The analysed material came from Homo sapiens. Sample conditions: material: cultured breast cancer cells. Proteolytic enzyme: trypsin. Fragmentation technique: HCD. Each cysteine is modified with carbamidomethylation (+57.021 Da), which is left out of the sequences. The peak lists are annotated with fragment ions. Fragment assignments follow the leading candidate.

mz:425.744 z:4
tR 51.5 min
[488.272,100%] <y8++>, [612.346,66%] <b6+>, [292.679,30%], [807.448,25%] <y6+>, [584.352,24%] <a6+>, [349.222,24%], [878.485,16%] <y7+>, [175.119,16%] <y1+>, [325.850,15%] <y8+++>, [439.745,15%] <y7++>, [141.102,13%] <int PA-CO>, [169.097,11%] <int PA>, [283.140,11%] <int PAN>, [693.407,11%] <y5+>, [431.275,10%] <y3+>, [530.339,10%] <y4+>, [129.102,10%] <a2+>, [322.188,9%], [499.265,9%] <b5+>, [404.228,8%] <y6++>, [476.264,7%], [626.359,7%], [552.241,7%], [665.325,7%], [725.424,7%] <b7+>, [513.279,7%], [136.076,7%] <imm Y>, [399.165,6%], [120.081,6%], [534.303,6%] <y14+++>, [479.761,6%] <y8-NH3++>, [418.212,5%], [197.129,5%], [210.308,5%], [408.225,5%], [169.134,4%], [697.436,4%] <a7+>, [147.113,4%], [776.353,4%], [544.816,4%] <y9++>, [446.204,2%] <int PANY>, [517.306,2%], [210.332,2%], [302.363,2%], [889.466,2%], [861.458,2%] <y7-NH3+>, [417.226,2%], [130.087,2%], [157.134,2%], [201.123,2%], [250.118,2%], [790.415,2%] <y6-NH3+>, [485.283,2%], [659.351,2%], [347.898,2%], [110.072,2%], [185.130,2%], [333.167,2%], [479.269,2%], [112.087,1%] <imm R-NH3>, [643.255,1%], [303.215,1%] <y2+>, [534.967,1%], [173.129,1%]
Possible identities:
- VGREGIIPANYVQKR (prob. 99%)
Modifications: none; Molecular formula: C75H126N24O21; Calculated monoisotopic mass: 1698.9529 Da; Bonds covered: 11 of 14; Taxon: Homo sapiens; Stretches of unproven order: G2-G5